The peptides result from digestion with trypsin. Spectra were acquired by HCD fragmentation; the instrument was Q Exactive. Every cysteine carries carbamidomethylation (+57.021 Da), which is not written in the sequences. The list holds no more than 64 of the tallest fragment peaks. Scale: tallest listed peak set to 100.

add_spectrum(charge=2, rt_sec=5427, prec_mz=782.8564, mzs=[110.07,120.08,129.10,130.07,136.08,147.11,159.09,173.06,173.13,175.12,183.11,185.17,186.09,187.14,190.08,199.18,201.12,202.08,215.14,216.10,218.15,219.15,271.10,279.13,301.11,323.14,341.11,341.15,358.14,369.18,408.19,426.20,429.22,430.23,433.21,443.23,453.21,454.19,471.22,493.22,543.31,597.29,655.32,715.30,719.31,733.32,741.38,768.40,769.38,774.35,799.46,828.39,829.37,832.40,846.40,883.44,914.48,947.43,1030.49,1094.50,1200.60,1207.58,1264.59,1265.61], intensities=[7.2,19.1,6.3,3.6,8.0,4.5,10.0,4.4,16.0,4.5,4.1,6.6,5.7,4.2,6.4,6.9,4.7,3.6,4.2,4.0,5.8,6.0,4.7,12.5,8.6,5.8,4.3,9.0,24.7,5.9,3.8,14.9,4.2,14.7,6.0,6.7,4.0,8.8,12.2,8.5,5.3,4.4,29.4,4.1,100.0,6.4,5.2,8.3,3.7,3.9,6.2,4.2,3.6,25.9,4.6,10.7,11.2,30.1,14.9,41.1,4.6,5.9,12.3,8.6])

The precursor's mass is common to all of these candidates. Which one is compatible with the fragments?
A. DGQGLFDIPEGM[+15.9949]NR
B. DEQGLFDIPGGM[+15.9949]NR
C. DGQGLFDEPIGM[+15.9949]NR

Result: A, DGQGLFDIPEGM[+15.9949]NR. Matching b and y ions: 14 for A, 2 for B and 12 for C.

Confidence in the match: near certain
Marked peaks: 120.08 [immonium F], 173.06 [b(2)], 175.12 [y(1)], 186.09 [int. GQ], 301.11 [b(3)], 341.11 [b(4)-NH3], 358.14 [b(4)], 408.19 [y(7)-NH3^2], 429.22 [y(4)-CH4SO], 433.21 [int. GLFD], 443.23 [a(5)], 453.21 [b(5)-H2O], 454.19 [b(5)-NH3], 471.22 [b(5)], 493.22 [y(4)], 655.32 [y(6)-CH4SO], 715.30 [b(7)-H2O], 719.31 [y(6)], 733.32 [b(7)], 768.40 [y(7)-CH4SO], 774.35 [p-NH3^2], 828.39 [b(8)-H2O], 829.37 [b(8)-NH3], 832.40 [y(7)], 846.40 [b(8)], 947.43 [y(8)], 1030.49 [y(9)-CH4SO], 1094.50 [y(9)], 1200.60 [y(11)-CH4SO], 1207.58 [y(10)], 1264.59 [y(11)]